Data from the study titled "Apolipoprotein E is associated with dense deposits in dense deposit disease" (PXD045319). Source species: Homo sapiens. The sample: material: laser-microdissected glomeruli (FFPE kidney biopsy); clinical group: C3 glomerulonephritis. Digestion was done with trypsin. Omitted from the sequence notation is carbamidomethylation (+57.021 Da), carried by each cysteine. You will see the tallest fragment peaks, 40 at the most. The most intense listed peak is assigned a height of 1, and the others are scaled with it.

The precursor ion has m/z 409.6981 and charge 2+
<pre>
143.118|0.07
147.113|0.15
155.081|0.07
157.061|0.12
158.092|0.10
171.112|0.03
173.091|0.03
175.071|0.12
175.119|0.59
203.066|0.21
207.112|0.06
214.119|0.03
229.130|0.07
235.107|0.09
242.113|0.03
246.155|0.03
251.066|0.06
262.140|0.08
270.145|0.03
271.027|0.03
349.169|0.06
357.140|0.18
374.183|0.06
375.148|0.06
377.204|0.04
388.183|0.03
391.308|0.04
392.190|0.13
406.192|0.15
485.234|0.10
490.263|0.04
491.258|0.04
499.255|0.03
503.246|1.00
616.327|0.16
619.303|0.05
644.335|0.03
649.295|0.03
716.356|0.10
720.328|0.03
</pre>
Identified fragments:
147.113: y1
155.081: internal PG
175.071: a2
203.066: b2
242.113: internal PGS
262.140: y2
349.169: y3
357.140: internal PGSD
388.183: y4-H2O
406.192: y4
485.234: y5-H2O
503.246: y5
616.327: y6
Proposed peptide: SDLPGSDK
Reliability: 99%
Modifications: none
Elemental formula: C33H55N9O15
Mass error: -0.1 ppm
Bond coverage: 6 of 7